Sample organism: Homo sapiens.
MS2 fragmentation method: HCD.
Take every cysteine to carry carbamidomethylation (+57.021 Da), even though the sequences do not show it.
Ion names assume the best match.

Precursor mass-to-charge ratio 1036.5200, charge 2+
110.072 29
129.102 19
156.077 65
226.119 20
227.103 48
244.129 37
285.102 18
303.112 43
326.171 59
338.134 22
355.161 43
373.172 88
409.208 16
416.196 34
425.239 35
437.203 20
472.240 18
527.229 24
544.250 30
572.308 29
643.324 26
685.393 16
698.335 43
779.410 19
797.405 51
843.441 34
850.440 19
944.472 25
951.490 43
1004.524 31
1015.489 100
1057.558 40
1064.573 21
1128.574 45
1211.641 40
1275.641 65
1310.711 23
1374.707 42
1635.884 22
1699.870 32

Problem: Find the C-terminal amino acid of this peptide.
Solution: Histidine, symbol H.

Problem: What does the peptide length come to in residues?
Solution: Its length is 18 residues.

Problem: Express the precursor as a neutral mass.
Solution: By the relation M = (m/z − 1.00728) × 2, M is 2071.025 Da.

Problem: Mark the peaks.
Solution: 156.077 y1; 303.112 y2; 416.196 y3; 544.250 y4; 643.324 y5; 843.441 y7; 1015.489 y9; 1128.574 y10; 1275.641 y11; 1374.707 y12; 1699.870 y15; 850.440 y15²⁺; 244.129 b2; 373.172 b3; 698.335 b6; 797.405 b7; 944.472 b8; 1057.558 b9; 285.102 y2-H2O; 527.229 y4-NH3; 951.490 y9-CH4SO; 1064.573 y10-CH4SO; 1211.641 y11-CH4SO; 1310.711 y12-CH4SO; 1635.884 y15-CH4SO; 226.119 b2-H2O; 227.103 b2-NH3; 355.161 b3-H2O; 1004.524 prec-CH4SO²⁺; 326.171 PEV internal; 425.239 PEVV internal; 572.308 PEVVF internal; 685.393 PEVVFI internal; 110.072 immonium H

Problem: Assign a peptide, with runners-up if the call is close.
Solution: DKEPEVVFIGDSLVQLM[Oxidation]H
ID confidence: secure, 99%